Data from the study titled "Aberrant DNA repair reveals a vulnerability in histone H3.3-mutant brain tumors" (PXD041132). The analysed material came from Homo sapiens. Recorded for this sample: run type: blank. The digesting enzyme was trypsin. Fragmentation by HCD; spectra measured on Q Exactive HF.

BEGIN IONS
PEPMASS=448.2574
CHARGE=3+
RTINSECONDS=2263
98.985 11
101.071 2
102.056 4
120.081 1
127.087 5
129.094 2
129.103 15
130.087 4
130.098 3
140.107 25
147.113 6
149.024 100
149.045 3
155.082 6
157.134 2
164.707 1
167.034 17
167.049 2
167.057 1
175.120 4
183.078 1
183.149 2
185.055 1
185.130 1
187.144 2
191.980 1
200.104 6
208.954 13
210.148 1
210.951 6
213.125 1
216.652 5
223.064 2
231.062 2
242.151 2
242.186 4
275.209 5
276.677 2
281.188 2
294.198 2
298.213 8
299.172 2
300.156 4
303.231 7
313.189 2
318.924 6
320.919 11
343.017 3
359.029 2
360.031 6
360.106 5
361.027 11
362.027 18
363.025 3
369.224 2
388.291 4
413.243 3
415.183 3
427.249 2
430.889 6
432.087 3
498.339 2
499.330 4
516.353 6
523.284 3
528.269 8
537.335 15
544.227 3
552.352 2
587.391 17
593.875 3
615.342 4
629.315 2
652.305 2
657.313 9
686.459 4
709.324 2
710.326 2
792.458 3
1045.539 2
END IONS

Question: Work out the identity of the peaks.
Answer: 147.113 y1 +K; 275.209 y2 +K; 388.291 y3 +L; 516.353 y4 +Q; 587.391 y5 +A; 294.198 y5++; 686.459 y6 +V; 523.284 y9++ +DDE; 615.342 y10++ +K(+56.03); 298.213 b2 +LK(+56.03); 413.243 b3 +D; 528.269 b4 +D; 657.313 b5 +E; 129.103 y1-H2O; 130.087 y1-NH3; 498.339 y4-H2O; 499.330 y4-NH3; 281.188 b2-NH3; 629.315 a5; 101.071 immonium Q; 102.056 immonium E

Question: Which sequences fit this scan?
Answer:
* LK(+56.03)DDEVAQLKK | 90%